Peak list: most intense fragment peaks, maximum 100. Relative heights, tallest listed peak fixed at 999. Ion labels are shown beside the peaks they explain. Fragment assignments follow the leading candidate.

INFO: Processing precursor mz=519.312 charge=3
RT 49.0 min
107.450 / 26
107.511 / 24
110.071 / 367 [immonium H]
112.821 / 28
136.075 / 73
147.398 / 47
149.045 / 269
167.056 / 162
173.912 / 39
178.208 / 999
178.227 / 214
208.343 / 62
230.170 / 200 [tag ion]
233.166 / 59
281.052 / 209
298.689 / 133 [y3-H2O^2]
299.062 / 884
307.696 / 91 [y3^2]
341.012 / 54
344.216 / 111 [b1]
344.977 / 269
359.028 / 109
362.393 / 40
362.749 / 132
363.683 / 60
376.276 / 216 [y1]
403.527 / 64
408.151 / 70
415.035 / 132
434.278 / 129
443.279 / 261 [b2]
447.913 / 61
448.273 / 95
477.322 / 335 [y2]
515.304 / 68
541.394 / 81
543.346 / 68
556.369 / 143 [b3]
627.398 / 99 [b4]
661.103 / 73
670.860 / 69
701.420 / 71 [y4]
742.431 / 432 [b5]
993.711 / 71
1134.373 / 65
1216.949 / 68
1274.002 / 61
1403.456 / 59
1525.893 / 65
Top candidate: [+229.1629]-NVLADLSHTK[+229.1629]
Assignment confidence: 99%
Formula: C63[13C]8H120N16[15N]2O20; Monoisotopic mass: 1554.9135 Da; Intensity explained: 33%; Backbone bonds with an ion: 9 of 9; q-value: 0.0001; Taxon: Mus musculus; Observed mass: 1554.914 Da

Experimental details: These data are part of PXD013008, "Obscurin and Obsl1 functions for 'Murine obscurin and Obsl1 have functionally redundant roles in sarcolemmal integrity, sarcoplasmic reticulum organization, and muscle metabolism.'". The specimen is from Mus musculus. Experimental condition: run type: fraction series; material: tibialis anterior muscle. Digestion was done with trypsin. The measurements used LTQ Orbitrap Elite as the mass spectrometer and HCD for fragmentation.